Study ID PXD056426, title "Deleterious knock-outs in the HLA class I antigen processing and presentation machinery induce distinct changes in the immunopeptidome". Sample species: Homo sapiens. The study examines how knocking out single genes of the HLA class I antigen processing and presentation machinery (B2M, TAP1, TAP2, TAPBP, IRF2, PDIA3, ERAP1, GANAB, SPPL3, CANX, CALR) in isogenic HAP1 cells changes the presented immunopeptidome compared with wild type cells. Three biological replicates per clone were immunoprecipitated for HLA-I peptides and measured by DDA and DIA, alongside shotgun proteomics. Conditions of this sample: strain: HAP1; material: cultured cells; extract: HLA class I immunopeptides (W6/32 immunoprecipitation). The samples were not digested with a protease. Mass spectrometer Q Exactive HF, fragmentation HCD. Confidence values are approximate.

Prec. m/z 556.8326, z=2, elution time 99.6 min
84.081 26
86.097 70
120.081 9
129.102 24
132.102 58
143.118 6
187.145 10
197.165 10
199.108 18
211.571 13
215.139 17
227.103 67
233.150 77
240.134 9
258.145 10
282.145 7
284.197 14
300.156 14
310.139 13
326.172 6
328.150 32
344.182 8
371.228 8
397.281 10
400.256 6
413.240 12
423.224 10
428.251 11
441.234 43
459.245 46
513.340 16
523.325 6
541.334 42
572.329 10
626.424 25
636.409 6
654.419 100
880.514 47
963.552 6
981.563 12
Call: KEGLILPETL [99%]
Molecular formula: C51H89N11O16
Monoisotopic mass: 1111.6489 Da
Backbone bonds with an ion: 6 of 9
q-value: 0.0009
Source protein: Cyclic AMP-responsive element-binding protein 3 (CREB3, O43889)
Organism: Homo sapiens
Assigned peaks:
84.081 26 Imm-K-NH3
86.097 70 Imm-L/I
120.081 9 ?
129.102 24 ?
132.102 58 y1
143.118 6 ?
187.145 10 ?
197.165 10 ?
199.108 18 int PE-CO
211.571 13 ?
215.139 17 y2-H2O
227.103 67 int PE
233.150 77 y2
240.134 9 b2-H2O
258.145 10 b2
282.145 7 int EGL-H2O
284.197 14 int GLI
300.156 14 int EGL
310.139 13 int PET-H2O
326.172 6 ?
328.150 32 int PET
344.182 8 y3-H2O
371.228 8 ?
397.281 10 int GLIL
400.256 6 a4
413.240 12 int EGLI
423.224 10 ?
428.251 11 b4
441.234 43 y4-H2O
459.245 46 y4
513.340 16 a5
523.325 6 b5-H2O
541.334 42 b5
572.329 10 y5
626.424 25 a6
636.409 6 b6-H2O
654.419 100 b6
880.514 47 b8
963.552 6 b9-H2O
981.563 12 b9